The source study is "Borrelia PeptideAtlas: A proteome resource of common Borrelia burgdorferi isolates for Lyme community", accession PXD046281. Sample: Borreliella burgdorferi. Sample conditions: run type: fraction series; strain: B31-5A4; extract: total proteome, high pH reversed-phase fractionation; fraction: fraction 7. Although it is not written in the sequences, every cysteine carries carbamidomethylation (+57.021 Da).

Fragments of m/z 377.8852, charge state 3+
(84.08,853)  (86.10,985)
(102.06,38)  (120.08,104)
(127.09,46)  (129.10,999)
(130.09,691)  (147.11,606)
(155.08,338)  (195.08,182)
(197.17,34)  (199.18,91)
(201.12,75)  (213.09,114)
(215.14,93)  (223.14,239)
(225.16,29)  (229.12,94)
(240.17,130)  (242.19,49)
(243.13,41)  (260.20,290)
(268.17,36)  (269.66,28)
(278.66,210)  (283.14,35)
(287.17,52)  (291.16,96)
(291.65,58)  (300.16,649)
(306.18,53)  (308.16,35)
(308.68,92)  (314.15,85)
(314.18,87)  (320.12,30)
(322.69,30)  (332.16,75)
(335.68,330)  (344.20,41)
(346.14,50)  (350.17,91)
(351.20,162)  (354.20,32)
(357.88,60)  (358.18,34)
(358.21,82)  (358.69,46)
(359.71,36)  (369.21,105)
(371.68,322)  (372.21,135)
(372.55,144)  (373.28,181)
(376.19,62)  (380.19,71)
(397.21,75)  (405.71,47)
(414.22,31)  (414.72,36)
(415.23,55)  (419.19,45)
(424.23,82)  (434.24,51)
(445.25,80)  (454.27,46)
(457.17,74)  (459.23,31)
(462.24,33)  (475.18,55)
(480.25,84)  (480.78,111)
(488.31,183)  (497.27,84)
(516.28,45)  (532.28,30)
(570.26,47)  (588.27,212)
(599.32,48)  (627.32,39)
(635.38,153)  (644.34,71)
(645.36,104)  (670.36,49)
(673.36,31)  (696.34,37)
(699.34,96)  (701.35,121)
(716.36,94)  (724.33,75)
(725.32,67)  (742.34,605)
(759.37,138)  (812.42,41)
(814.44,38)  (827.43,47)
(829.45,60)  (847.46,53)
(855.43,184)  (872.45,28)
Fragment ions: y1-H2O at 129.10, Imm-L/I at 86.10, Imm-K-NH3 at 84.08, y1-NH3 at 130.09, y1 at 147.11, b6-NH3 at 742.34, y2 at 260.20, b7-NH3 at 855.43, y4 at 488.31, y3 at 373.28, y5 at 635.38, p-NH3 3+ isotope at 372.55, b6 at 759.37, p-NH3 3+ at 372.21, Imm-F at 120.08, b4-NH3 at 480.25, b4 at 497.27, b5 at 644.34, internal FDL at 376.19, y2-H2O at 242.19, b5-NH3 at 627.32, b7 at 872.45
Possible sequences:
- [+42.0106]-LNINFDLIK (confidence 0.99)
Mods: acetylation on the N-terminus
Calculated monoisotopic mass: 1130.6336 Da
Matched intensity: 50%
Bonds covered: 5 of 8
Neutral mass: 1130.634 Da
Stretches of unproven order: L1-N4